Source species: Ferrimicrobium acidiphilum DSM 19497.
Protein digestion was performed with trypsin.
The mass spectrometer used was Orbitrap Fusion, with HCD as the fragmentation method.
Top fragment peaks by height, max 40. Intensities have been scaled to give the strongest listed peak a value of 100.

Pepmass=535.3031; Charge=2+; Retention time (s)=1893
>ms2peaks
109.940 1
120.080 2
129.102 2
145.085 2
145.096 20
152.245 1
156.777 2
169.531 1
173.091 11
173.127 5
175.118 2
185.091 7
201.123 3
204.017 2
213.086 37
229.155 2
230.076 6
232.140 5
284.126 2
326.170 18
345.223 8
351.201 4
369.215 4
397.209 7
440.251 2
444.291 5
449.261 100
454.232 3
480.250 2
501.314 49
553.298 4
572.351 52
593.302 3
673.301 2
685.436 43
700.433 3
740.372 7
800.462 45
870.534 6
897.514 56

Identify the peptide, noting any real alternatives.
* TAPDLAGVLGR (prob. 99%)

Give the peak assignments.
a2 at 145.096, b2 at 173.091, y1 at 175.118, PD-CO internal at 185.091, PD internal at 213.086, y2 at 232.140, APD internal at 284.126, PDL internal at 326.170, y3 at 345.223, APDL internal at 397.209, y9-H2O++ at 440.251, y4 at 444.291, y9++ at 449.261, PDLAG internal at 454.232, b5-H2O at 480.250, y5 at 501.314, PDLAGV internal at 553.298, y6 at 572.351, y7 at 685.436, y8 at 800.462, y9 at 897.514

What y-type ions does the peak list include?
y1, y2, y3, y4, y5, y6, y7, y8 and y9.